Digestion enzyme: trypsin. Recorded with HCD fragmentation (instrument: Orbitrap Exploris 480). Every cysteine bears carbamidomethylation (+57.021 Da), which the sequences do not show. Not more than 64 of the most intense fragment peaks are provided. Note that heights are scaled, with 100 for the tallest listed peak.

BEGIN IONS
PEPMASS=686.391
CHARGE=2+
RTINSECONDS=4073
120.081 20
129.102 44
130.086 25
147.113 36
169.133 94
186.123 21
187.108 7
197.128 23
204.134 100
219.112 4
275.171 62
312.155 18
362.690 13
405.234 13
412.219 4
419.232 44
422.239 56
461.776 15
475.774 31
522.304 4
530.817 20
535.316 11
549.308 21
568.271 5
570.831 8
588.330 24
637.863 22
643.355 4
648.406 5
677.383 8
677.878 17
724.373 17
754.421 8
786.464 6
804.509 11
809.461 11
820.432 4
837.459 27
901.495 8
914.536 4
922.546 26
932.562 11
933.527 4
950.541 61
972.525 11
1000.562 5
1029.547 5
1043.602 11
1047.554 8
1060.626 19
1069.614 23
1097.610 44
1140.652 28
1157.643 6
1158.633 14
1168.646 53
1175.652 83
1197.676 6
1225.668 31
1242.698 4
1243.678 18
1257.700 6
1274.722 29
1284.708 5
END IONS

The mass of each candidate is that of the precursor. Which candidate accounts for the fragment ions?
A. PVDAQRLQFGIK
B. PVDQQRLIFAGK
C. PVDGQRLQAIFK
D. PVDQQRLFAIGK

Answer B: PVDQQRLIFAGK.

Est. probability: 0.99
Fragment assignments: y(1) = 147.113, y(2) = 204.134, y(3) = 275.171, y(4) = 422.239, y(6) = 648.406, y(7) = 804.509, y(8) = 932.562, y(9) = 1060.626, y(9)(2+) = 530.817, y(10) = 1175.652, y(10)(2+) = 588.330, y(11) = 1274.722, y(11)(2+) = 637.863, b(2) = 197.128, b(3) = 312.155, b(5) = 568.271, b(6) = 724.373, b(6)(2+) = 362.690, b(7) = 837.459, b(7)(2+) = 419.232, b(8) = 950.541, b(8)(2+) = 475.774, b(9) = 1097.610, b(9)(2+) = 549.308, b(10) = 1168.646, b(11) = 1225.668, y(1)-18 = 129.102, y(1)-17 = 130.086, y(2)-18 = 186.123, y(2)-17 = 187.108, y(9)-17 = 1043.602, y(9)-17(2+) = 522.304, y(10)-18 = 1157.643, y(10)-17 = 1158.633, y(11)-17 = 1257.700, b(7)-17 = 820.432, a(2) = 169.133, a(7) = 809.461, a(8) = 922.546, a(9) = 1069.614, a(10) = 1140.652, a(11) = 1197.676, precursor-18(2+) = 677.383, precursor-17(2+) = 677.878, int(FA) = 219.112, immonium F = 120.081